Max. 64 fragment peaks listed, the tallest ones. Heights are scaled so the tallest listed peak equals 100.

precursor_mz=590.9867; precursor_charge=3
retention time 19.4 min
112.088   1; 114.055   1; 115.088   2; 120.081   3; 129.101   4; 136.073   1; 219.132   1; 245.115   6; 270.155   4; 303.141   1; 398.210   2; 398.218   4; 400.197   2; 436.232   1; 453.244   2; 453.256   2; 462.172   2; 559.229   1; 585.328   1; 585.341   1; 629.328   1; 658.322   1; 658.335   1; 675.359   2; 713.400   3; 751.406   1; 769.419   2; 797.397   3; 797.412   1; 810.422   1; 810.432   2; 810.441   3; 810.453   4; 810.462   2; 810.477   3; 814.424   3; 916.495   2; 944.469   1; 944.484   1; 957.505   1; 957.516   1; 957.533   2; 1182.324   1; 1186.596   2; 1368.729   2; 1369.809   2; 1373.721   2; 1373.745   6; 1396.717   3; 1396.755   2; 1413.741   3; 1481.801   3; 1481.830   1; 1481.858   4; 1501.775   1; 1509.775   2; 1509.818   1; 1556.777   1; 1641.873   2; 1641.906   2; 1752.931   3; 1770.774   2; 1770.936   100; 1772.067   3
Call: [+42.0106]-ARQPYRFPQARIPE
Confidence: confident, 99%
Modifications: acetylation on the N-terminus | Theoretical neutral mass: 1769.9325 Da | Error: +3.2 ppm | Share of listed intensity explained: 66% | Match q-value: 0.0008 | From protein: Mucolipin-2 (MCOLN2, Q8IZK6) | Protein's organism: Homo sapiens
Labelled peaks: 1770.936 is p, 245.115 is y2, 270.155 is b2, 398.218 is b3, 814.424 is b6, 1396.717 is b11-NH3, 1413.741 is b11, 810.441 is y7, 713.400 is y6, 120.081 is Imm-F, 453.256 is int. PQAR, 1186.596 is b9, 1373.721 is y11, 585.341 is y5, 112.088 is Imm-R-NH3, 797.412 is b6-NH3, 751.406 is y12++, 658.335 is b5, 629.328 is b10++, 957.516 is y8, 944.469 is b7-NH3, 1509.818 is b12-NH3, 1501.775 is y12, 585.328 is p-NH3+++, 136.073 is Imm-Y, 114.055 is b1

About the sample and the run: Sample origin: Homo sapiens. Take into account that no protease digestion was applied to these peptides. The measurements were made on TripleTOF 5600.